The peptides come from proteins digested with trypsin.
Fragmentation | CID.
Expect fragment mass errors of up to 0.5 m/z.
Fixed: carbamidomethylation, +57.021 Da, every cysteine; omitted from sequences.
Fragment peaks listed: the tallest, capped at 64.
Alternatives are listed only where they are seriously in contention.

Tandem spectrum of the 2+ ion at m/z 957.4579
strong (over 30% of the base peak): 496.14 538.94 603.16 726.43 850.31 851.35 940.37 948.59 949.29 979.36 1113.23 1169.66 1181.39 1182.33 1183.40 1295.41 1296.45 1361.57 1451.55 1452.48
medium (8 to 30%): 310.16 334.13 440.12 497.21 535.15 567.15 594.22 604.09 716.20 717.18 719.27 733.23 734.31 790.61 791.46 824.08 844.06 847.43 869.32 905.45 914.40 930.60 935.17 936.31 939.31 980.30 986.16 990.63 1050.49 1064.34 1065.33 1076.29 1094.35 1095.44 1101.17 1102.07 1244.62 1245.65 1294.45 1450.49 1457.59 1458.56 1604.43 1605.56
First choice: QVTQYISDEPWAWYK
How sure: very high
Chemical formula: C91H124N20O26
Precursor mass error: +0.9 ppm
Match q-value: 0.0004
Precursor neutral mass: 1912.901 Da
Order not shown by the fragments: Q1-V2, T3-Q4, P10-W11, Y14-K15
Peaks accounted for:
| m/z | ion |
|---|---|
| 1181.39 | y9 |
| 850.31 | y6 |
| 603.16 | b5-NH3 |
| 948.59 | parent-H2O²⁺ |
| 979.36 | y7 |
| 496.14 | y3 |
| 949.29 | parent-NH3²⁺ |
| 604.09 | b5-NH3+i |
| 716.20 | b6-NH3 |
| 1094.35 | y8 |
| 733.23 | b6 |
| 1294.45 | y10 |
| 1457.59 | y11 |
| 1064.34 | b9 |
| 844.06 | y13²⁺ |
| 567.15 | y4 |
| 310.16 | y2 |
| 1458.56 | y11+i |
| 980.30 | y7+i |
| 1095.44 | y8+i |
| 1065.33 | b9+i |
| 734.31 | b6+i |
| 440.12 | b4-NH3 |